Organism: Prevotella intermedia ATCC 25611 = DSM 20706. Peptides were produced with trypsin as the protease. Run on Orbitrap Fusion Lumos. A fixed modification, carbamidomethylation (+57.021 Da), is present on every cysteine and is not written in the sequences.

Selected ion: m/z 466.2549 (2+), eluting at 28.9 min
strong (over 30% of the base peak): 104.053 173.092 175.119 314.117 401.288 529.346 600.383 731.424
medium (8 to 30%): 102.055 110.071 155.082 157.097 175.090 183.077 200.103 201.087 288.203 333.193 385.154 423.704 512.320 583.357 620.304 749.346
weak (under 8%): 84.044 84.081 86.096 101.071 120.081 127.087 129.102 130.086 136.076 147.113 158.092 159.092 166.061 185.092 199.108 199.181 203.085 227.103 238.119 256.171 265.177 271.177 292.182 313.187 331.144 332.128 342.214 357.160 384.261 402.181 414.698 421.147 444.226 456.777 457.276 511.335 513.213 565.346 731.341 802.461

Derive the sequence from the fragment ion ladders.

At charge 2+, a precursor m/z of 466.2549 gives a neutral mass of 930.495 Da.

Series: y; read from: C-terminus; start: water plus a proton (19.018):
y1 175.119: +156.101 = R
y2 288.203: +113.084 = L/I
y3 401.288: +113.085 = L/I
y4 529.346: +128.058 = Q
y5 600.383: +71.037 = A
y6 731.424: +131.041 = M
y7 802.461: +71.037 = A
Delta mass, final y ion to intact peptide (MH+): 129.04 = E

b-ion series, N-terminus onward, starting at 1.007 (a proton):
b2 201.087: +200.080 = a gap (could be A + E, in either order)
b3 332.128: +131.041 = M

EAMAQIIR is the matched peptide, and its calculated mass is 930.496 Da. The steps do not tell L from I, so the letters chosen there are not shown by the ladders.

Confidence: 99%
Interpreted peaks: y5 (600.383), y4 (529.346), imm. M (104.053), y6 (731.424), y3 (401.288), b3-H2O (314.117), y1 (175.119), a2 (173.092), b2 (201.087), y2 (288.203), b2-H2O (183.077), y4-NH3 (512.320), b4-H2O (385.154), internal-AM-CO (175.090), y5-NH3 (583.357), internal-AQ (200.103), a1 (102.055), y7 (802.461), internal-AM (203.085), imm. L/I (86.096), internal-MAQ (331.144), y4-H2O (511.335), y2-NH3 (271.177), imm. Q (101.071), imm. E-H2O (84.044), b5-H2O (513.213), b3 (332.128), y3-NH3 (384.261), internal-AQI (313.187), internal-AMAQ (402.181), internal-MAQI (444.226), y4++ (265.177), y1-NH3 (158.092), y5-NH3++ (292.182)